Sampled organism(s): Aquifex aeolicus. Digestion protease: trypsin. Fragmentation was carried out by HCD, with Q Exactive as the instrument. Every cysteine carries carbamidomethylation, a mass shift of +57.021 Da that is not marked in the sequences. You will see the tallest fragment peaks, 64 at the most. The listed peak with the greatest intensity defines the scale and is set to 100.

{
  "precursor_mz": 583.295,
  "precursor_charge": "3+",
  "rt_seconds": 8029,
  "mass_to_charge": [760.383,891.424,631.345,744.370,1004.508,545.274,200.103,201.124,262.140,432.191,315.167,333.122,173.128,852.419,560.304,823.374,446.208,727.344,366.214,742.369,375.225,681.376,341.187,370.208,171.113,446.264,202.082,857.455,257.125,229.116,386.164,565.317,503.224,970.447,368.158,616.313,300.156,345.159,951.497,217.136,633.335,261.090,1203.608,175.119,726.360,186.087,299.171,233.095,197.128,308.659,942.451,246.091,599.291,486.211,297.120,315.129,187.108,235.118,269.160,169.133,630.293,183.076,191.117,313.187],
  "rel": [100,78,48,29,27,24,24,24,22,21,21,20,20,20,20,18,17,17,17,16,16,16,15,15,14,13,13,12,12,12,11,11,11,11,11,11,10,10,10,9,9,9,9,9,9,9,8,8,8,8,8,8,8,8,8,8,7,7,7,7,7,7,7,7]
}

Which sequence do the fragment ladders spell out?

The precursor has m/z 583.295 and charge 3+, which gives a neutral mass of 1746.863 Da.

y ladder from the C-terminus, baseline water + proton = 19.018:
y2 262.140: +243.122 = a gap that could be D + K, or R + S
y3 375.225: +113.085 = L/I
y4 446.264: +71.039 = A
y5 560.304: +114.040 = N
y6 631.345: +71.041 = A
y7 760.383: +129.038 = E
y8 891.424: +131.041 = M
y9 1004.508: +113.084 = L/I
y11 1203.608: +199.100 = a gap that could be A + Q
The gap from the last y ion to the whole peptide (MH+) is 544.26, which corresponds to a gap, left open

The b ladder begins at 1.007 (a proton) and is read from the N-terminus:
b2 201.124: +200.117 = a gap that could be L/I + S, or T + V
b3 315.167: +114.043 = N
b4 446.208: +131.041 = M
b5 545.274: +99.066 = V
b6 616.313: +71.039 = A
b7 744.370: +128.057 = Q
b8 857.455: +113.085 = L/I

From these steps alone: [200.117]NMVAQLMEANAL[243.122]. Any L could be I.

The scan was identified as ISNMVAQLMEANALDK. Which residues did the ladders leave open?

- IS: calculated 200.116, observed 200.117
- DK: calculated 243.122, observed 243.122
Total: 1746.864 Da calculated, 1746.863 Da from the precursor.

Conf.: 0.99
Fragment assignments: 262.140 [y2], 375.225 [y3], 446.264 [y4], 560.304 [y5], 631.345 [y6], 760.383 [y7], 891.424 [y8], 1004.508 [y9], 1203.608 [y11], 201.124 [b2], 315.167 [b3], 446.208 [b4], 545.274 [b5], 616.313 [b6], 744.370 [b7], 857.455 [b8], 742.369 [y7-H2O], 599.291 [b6-NH3], 726.360 [b7-H2O], 727.344 [b7-NH3], 173.128 [a2], 171.113 [internal VA], 186.087 [internal AN], 200.103 [internal AQ], 202.082 [internal SN], 233.095 [internal ME-CO], 246.091 [internal NM], 257.125 [internal ANA], 261.090 [internal ME], 297.120 [internal EAN-H2O], 299.171 [internal VAQ], 300.156 [internal ALD], 313.187 [internal AQL], 315.129 [internal EAN], 333.122 [internal SNM], 345.159 [internal NMV], 370.208 [internal ANAL], 432.191 [internal SNMV]